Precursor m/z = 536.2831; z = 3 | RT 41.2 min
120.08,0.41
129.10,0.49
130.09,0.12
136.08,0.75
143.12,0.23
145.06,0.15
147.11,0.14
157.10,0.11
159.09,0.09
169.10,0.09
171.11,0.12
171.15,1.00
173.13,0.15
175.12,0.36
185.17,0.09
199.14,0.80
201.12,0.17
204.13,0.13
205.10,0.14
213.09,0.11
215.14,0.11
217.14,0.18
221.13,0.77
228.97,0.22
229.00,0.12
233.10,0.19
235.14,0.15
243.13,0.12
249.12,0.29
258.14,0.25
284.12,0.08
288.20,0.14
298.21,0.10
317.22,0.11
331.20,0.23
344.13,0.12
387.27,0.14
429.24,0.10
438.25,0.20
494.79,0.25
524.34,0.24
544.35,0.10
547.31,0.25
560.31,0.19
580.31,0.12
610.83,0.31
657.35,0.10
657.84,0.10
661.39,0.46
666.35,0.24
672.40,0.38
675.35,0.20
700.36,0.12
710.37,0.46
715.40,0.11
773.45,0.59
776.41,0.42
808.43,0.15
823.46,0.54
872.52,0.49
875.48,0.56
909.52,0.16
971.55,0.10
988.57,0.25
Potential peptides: unassigned

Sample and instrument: Conditions of this sample: organism: Metallosphaera javensis; material: whole cells; treatment: none (host monoculture). Digestion enzyme: trypsin. Instrument: Orbitrap Exploris 480; fragmentation: HCD.